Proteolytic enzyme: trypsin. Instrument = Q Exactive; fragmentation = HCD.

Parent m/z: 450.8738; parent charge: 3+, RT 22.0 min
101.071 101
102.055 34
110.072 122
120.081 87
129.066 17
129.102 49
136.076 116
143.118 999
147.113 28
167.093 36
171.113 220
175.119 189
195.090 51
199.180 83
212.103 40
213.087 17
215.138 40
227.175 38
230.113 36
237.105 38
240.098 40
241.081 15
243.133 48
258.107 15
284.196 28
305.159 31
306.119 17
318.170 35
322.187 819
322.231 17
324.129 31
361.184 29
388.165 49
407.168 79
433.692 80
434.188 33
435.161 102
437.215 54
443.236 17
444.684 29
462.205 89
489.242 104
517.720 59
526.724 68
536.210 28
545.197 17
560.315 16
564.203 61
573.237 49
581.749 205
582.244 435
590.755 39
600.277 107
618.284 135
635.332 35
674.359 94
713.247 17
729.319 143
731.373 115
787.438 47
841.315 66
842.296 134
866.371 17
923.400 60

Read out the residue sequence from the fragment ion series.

With m/z 450.8738 and charge 3+, the precursor has a neutral mass of 1349.600 Da.

From the C-terminus, the y series, with water plus one proton (19.018) as its origin:
y1 175.119: +156.101 = R
y2 322.187: +147.068 = F
y3 437.215: +115.028 = D
y4 600.277: +163.062 = Y
y5 729.319: +129.042 = E
y6 866.371: +137.052 = H
y7 923.400: +57.029 = G
Gap between the last y ion and the whole peptide (MH+): 427.21 = a gap, not read here

Partial sequence: [gap 427.21]GHEYDFR.

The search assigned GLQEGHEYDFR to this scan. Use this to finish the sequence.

Gap 427.21 -> GLQE (427.207)
Calculated mass 1349.600 Da; observed 1349.600 Da.

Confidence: 0.99
Peak labels:
ion	m/z
a(2)	143.12
y(2)	322.19
y(9)-NH3^2	582.24
b(2)	171.11
y(9)-H2O^2	581.75
y(1)	175.12
y(5)	729.32
imm H	110.07
imm Y	136.08
y(4)	600.28
imm Q	101.07
y(7)^2	462.21
imm F	120.08
y(6)^2	433.69
y(8)^2	526.72
y(7)	923.40
y(8)-H2O^2	517.72
y(3)	437.22
QE-H2O internal	240.10
y(9)^2	590.76
QE-CO internal	230.11
imm E	102.06
EGH internal	324.13
y(2)-NH3	305.16
y(6)	866.37
HEYD internal	545.20
EGH-H2O internal	306.12
QE internal	258.11